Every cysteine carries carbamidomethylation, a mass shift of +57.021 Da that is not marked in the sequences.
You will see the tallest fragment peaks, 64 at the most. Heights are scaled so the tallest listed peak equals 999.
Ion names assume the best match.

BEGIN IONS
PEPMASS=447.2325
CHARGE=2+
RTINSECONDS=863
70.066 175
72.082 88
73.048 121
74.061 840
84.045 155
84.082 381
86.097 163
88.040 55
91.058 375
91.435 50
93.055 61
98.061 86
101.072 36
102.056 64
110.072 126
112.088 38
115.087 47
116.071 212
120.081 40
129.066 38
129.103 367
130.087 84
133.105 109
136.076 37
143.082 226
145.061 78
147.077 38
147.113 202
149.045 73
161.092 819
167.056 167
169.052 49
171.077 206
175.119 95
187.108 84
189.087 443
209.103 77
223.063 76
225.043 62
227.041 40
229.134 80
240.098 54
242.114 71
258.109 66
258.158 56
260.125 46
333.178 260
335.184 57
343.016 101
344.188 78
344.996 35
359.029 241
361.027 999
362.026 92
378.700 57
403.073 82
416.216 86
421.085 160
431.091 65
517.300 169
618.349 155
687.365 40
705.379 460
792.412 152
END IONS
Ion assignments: 74.061 [a1], 161.092 [a2], 705.379 [y7], 189.087 [b2], 84.082 [K-NH3 immonium], 129.103 [y1-H2O], 333.178 [y3], 171.077 [b2-H2O], 147.113 [y1], 517.300 [y5], 86.097 [L/I immonium], 84.045 [E-H2O immonium], 618.349 [y6], 792.412 [y8], 130.087 [y1-NH3], 344.188 [y7-H2O²⁺], 242.114 [internal STA-H2O], 258.109 [b3-H2O], 102.056 [E immonium], 260.125 [internal STA], 687.365 [y7-H2O]
Peptide: TSSTALGEK
ID confidence: 99%
Chemical formula: C36H64N10O16; Calculated mass: 892.4502 Da; Share of listed intensity explained: 51%; Bonds covered: 6 of 8; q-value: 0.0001; From protein: Elongin-A (Eloa, Q8CB77); Residues: 422-430; Measured neutral mass: 892.450 Da

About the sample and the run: Taxon: Mus musculus. Streptavidin bead pull-down of biotinylated proteins from TurboID-MFN2 expressing cells; LC-MS/MS on Q Exactive. Sample conditions: strain: B16F10; material: cells; genotype: stable expression of TurboID-MFN2; extract: streptavidin pull-down of biotinylated proteins. The enzyme used for digestion was trypsin. Data were collected with HCD fragmentation on Q Exactive.